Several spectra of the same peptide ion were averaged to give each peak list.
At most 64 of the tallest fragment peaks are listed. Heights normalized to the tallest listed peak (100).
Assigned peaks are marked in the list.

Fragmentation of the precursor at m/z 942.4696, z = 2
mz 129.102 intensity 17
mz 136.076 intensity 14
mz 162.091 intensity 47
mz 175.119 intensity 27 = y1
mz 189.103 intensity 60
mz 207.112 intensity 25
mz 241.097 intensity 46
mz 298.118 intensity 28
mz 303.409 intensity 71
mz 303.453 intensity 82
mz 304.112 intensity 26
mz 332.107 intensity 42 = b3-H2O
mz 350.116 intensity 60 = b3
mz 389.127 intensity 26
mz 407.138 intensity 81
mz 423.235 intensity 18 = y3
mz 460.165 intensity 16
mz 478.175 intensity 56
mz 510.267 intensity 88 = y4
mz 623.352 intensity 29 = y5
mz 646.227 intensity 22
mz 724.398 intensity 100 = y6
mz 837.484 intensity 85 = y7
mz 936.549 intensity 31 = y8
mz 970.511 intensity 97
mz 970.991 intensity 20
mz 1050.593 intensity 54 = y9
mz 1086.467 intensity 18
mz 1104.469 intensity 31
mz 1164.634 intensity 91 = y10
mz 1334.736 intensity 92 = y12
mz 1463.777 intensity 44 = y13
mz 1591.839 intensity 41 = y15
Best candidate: FC[Acetyl]GAEGLNNVITLSTFR, probability 99%
Modifications: acetylation on C2
Elemental formula: C83H130N22O26S
Backbone bonds with an ion: 13 of 16
Source protein: Thiol peroxidase (tpx, P0A862)
Location: 94-110
Species: Escherichia coli
Residues whose order the peaks leave open: F1-C2, G6-L7, T15-F16

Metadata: The origin of the sample is Escherichia coli. Fragmentation: HCD.